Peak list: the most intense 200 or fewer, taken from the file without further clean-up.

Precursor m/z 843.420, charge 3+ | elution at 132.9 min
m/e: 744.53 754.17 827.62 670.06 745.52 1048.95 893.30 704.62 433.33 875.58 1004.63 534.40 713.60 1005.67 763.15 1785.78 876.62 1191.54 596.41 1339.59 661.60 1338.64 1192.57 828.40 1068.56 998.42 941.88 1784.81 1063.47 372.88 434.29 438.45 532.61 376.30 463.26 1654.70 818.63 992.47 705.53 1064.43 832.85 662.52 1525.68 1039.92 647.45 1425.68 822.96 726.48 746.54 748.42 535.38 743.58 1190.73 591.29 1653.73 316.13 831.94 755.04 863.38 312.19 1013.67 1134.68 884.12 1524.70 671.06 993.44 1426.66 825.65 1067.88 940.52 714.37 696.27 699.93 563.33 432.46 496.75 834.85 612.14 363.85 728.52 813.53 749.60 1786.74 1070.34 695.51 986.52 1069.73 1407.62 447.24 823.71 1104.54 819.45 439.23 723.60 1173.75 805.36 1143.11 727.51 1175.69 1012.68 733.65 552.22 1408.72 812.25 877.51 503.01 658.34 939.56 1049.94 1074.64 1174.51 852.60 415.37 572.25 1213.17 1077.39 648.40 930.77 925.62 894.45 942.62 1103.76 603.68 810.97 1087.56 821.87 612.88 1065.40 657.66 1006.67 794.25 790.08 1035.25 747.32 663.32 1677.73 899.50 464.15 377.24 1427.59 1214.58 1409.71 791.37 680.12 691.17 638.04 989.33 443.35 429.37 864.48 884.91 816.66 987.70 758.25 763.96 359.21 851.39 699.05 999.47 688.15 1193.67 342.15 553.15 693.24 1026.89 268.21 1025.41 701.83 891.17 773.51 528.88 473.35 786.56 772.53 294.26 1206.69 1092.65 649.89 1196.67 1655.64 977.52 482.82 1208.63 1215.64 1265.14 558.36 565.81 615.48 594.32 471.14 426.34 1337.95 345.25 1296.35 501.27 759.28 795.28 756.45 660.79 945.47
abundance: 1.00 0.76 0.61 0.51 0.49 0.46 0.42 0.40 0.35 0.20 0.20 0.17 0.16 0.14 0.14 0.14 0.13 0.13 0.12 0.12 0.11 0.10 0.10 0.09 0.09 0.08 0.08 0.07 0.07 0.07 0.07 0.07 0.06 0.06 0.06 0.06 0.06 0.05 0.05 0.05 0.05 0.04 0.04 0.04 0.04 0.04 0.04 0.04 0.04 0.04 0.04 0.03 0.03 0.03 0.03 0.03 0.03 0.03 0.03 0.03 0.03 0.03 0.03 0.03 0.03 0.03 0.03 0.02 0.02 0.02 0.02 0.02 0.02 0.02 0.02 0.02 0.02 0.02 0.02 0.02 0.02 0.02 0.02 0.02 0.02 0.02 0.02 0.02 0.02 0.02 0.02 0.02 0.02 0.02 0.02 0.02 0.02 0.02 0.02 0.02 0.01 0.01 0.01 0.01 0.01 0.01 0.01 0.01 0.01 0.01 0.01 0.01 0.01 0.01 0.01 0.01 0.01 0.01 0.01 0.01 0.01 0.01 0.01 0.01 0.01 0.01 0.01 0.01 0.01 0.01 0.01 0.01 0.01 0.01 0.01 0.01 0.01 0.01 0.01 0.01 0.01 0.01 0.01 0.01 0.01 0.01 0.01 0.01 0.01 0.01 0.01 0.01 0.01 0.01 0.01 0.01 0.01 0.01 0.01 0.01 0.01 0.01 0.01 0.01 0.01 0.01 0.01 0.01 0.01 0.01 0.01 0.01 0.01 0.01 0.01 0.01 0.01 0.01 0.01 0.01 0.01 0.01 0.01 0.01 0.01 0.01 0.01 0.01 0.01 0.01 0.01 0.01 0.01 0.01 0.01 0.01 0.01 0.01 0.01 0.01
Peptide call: [+229.1629]-EGM[+15.9949]GQDEAQFSVEMPLTGK[+229.1629], 99%
Mods: a TMT 6/10/11-plex tag on the N-terminus, oxidation on M3 and a TMT 6/10/11-plex tag on K19
Bond coverage: 15 of 18
Observed mass: 2527.238 Da
Order not shown by the fragments: E1-M3, G4-Q5
Fragment ions:
y5²⁺ 372.88
y1 376.30
y1 M+1 377.24
y2 433.33
y2 M+1 434.29
y6²⁺ 438.45
y3 534.40
b3 563.33
y4 647.45
y4 M+1 648.40
b10²⁺ 670.06
b11-H2O²⁺ 704.62
b11²⁺ 713.60
y5-H2O 726.48
y5-H2O M+1 727.51
y5 744.53
y5 M+1 745.52
b5 748.42
b5 M+1 749.60
b12-H2O²⁺ 754.17
b12²⁺ 763.15
b13²⁺ 827.62
b6 863.38
b6 M+1 864.48
y6 875.58
y6 M+1 876.62
b14²⁺ 893.30
y7-H2O 986.52
y7-H2O M+1 987.70
b7 992.47
b7 M+1 993.44
b16²⁺ 998.42
y7 1004.63
y7 M+1 1005.67
b17²⁺ 1048.95
b8 1063.47
b8 M+1 1064.43
y9 1190.73
b9 1191.54
b9 M+1 1192.57
b10 1338.64
b11 1425.68
b11 M+1 1426.66
b12 1524.70
b13 1653.73
b14 1784.81

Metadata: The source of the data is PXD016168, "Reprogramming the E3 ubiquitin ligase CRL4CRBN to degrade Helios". The sample was sourced from Homo sapiens. Sample conditions: run type: fraction series; strain: Jurkat; material: cells; health: T-cell acute lymphoblastic leukemia cell line; time: 4 hours; tmt channels: vehicle (DMSO) x3, ALV1 1 µM, ALV2 1 µM; fraction: 9. The proteins were cleaved with trypsin. Recorded with CID fragmentation (instrument: Orbitrap Fusion Lumos). Fragments were measured at unit resolution, so match them within 0.5 m/z.